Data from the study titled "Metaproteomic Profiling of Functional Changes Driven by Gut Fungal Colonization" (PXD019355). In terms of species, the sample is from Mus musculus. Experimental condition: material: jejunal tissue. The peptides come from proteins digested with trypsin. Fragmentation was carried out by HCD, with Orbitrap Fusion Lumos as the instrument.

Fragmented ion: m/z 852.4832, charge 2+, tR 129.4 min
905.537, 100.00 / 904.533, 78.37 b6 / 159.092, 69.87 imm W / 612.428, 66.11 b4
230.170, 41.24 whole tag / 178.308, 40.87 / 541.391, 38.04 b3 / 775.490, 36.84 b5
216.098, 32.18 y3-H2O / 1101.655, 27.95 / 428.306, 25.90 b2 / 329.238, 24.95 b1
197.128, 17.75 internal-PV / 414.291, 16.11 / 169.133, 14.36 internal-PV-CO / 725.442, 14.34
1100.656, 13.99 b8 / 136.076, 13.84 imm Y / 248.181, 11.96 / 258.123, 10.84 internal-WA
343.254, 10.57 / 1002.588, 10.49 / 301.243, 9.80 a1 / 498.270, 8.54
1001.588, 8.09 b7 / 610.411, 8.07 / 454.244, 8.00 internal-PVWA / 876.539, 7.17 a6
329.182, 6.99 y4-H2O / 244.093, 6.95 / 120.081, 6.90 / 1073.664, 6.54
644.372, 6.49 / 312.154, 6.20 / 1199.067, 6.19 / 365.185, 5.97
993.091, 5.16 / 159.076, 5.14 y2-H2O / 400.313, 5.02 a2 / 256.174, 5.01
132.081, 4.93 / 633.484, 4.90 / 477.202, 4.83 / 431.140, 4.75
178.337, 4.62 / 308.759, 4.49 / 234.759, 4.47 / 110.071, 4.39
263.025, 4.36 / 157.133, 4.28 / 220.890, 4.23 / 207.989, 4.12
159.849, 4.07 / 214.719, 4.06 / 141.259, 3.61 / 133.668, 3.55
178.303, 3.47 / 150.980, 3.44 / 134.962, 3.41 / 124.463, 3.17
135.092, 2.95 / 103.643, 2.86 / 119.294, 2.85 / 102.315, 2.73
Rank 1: [+229.1629]-VVLAYEPVWAIGTG
Certainty: 99%
Mods: a TMT 6/10/11-plex tag on the N-terminus | Explained intensity: 57% | Bond coverage: 8 of 13 | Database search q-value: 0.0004 | Protein: Triosephosphate isomerase (Tpi1, P17751) | Neutral mass: 1702.952 Da | Order taken from the database: W9-G14